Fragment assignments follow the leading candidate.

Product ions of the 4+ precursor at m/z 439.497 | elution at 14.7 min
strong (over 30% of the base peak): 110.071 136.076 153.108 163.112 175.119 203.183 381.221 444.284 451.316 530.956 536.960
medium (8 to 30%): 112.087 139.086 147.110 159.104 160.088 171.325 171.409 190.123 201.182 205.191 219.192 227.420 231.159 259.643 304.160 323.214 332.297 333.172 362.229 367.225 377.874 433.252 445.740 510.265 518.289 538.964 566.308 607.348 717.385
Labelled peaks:
110.071 → imm(H)
112.087 → imm(R-NH3)
136.076 → imm(Y)
175.119 → y(1)
231.159 → b(1)^2
304.160 → y(2)
377.874 → y(6)^3
381.221 → b(3)^2
433.252 → y(4)^2
445.740 → b(4)^2
510.265 → b(5)^2
566.308 → y(6)^2
607.348 → b(2)-NH3
Best candidate: [iTRAQ8plex]-RYHEEK[iTRAQ8plex]ER
Assignment confidence: high, 99%
Mods: an iTRAQ 8-plex tag on the N-terminus and an iTRAQ 8-plex tag on K6
Chemical formula: C62[13C]14H123N23[15N]2O22
Monoisotopic mass: 1753.9685 Da
Explained intensity: 38%
Cleavages seen: 7 of 7

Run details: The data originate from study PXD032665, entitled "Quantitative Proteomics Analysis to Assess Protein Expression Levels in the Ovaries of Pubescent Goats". The sample was obtained from Capra hircus. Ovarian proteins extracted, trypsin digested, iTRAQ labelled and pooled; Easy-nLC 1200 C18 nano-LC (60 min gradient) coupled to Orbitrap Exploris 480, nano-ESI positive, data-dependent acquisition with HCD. The sample: strain: Anhui white goat; material: ovary; itraq mix: prepubertal and pubertal ovaries. Cleaved with trypsin.